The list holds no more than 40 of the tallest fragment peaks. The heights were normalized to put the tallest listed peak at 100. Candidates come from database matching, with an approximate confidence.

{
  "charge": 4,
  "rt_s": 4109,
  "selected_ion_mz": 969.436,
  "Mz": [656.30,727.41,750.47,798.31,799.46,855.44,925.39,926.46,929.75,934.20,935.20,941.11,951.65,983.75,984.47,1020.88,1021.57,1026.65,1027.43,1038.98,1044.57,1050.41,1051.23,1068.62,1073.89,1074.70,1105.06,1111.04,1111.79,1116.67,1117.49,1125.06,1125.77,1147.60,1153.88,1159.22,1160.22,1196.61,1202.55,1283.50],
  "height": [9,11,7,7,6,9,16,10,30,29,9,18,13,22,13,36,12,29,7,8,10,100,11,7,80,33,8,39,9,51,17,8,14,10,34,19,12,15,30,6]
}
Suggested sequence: AAQEQQAAQGAEQAQDNGPKDDNVVDADFKEVDEDK picked at isotope +1, probability 0.40; AAQEQQAAQGAEQAQDN[Deamidated]GPKDDNVVDADFKEVDEDK, probability 0.25; AAQEQQAAQGAEQAQDNGPKDDN[Deamidated]VVDADFKEVDEDK, probability 0.10
Neutral mass: 3873.715 Da (M+1 peak)
Fragment ions (first sequence): 1125.06 y20^2+; 750.47 y20^3+; 855.44 y23^3+; 941.11 y25^3+; 1073.89 y30^3+; 1159.22 y32^3+; 656.30 b6; 727.41 b7; 798.31 b8; 983.75 y27^3+ or b10

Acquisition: The analysed material came from Clostridioides difficile 630. Sample details: strain: 630Δerm; material: cells; extract: cytosolic protein fraction; medium: brain heart infusion (BHI) complex medium; time: late exponential phase; internal standard: 15N-labelled cells grown on 15N-CDCM. Proteolysis was carried out with trypsin. The mass spectrometer used was LTQ Orbitrap Velos, with CID as the fragmentation method. Fragments were measured at unit resolution, so match them within 0.5 m/z.